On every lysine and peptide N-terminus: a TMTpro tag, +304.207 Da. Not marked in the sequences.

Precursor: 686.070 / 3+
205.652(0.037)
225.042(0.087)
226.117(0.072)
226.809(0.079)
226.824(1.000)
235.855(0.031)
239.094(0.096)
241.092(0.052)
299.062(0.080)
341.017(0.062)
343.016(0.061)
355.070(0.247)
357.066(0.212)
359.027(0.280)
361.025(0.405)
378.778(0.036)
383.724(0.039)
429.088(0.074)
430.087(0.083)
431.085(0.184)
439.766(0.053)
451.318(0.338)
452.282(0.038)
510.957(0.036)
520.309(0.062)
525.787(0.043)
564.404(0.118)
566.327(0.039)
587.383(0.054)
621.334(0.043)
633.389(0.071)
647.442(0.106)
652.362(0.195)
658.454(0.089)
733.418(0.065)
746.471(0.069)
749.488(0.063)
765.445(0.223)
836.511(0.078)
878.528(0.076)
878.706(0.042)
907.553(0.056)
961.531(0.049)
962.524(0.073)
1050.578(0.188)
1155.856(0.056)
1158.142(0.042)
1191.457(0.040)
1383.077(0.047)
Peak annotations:
451.32	y1 +K
564.40	y2 +L
749.49	y4 +GQ
836.51	y5 +S
907.55	y6 +A
452.28	b1 +F
652.36	b3 +AE
765.45	b4 +L
878.53	b5 +L
1050.58	b7 +DG
Sequence: FAELLDGVASGQLK (0.99)
Mods: only the fixed ones
Elemental formula: C81[13C]14H156N18[15N]4O27
Explained intensity: 24%
Cleavages seen: 10 of 13
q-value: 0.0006
Precursor neutral mass: 2055.188 Da
Residues the ladder does not order: A2-E3, D6-G7, G11-Q12

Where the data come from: Proteins were proteolysed with trypsin. Measurements were performed with Orbitrap Fusion Lumos as the instrument.